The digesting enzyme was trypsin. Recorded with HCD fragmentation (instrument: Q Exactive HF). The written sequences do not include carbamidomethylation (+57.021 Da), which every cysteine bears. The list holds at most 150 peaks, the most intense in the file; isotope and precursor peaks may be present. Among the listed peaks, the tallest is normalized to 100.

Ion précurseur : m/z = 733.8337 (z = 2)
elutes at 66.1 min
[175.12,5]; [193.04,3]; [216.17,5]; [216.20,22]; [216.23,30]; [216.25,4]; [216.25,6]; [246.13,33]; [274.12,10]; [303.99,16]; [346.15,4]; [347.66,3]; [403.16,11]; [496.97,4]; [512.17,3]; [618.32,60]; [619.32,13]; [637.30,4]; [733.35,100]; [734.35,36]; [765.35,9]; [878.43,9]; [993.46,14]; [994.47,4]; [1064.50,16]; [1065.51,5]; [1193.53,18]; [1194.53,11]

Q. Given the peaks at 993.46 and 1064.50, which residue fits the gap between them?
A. For a gap of 71.04, the match is alanine (A), with residue mass 71.04.

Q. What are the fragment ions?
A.
  175.12 y1 +R
  637.30 y5
  765.35 y6 +Q
  878.43 y7 +I
  993.46 y8 +D
  1064.50 y9 +A
  1193.53 y10 +E
  274.12 b2 +CL
  403.16 b3 +E
  246.13 a2
  1065.51 y9 iso1
  1194.53 y10 iso1

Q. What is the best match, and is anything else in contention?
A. CLEADIQEFGER
Assignment confidence: firm
Also possible: n/a

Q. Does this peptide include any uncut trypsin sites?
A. No site was missed.

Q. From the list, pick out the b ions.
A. b2 and b3.